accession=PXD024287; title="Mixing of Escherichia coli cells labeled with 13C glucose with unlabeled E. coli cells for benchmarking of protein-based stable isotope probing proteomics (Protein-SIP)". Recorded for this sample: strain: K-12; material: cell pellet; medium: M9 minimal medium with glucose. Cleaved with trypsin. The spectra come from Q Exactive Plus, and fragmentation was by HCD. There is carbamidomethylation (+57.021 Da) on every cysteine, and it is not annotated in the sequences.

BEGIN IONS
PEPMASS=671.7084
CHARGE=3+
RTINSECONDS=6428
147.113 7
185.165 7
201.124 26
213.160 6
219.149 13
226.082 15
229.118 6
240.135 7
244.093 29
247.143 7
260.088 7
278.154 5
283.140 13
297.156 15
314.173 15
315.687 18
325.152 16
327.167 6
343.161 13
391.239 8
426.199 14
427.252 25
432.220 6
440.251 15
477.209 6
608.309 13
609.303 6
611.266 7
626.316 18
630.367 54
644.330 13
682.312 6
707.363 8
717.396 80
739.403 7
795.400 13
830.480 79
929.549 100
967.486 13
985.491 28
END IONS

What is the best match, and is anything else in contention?
ENVTSIIGNGVVLSPAALMK
Confidence in the match: 99%
Could also be: none close

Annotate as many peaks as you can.
- y1, 147.113
- int. VL-CO, 185.165
- int. VT, 201.124
- int. VL, 213.160
- b2-H2O, 226.082
- int. PAA, 240.135
- b2, 244.093
- y2, 278.154
- y6++, 315.687
- b3-H2O, 325.152
- int. SPAA, 327.167
- b3, 343.161
- y3, 391.239
- b4-H2O, 426.199
- b6-H2O, 626.316
- y6, 630.367
- b6, 644.330
- y7, 717.396
- b7-H2O, 739.403
- y8, 830.480
- y9, 929.549
- b10-H2O, 967.486
- b10, 985.491

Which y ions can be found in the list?
y1, y2, y3, y6, y7, y8 and y9.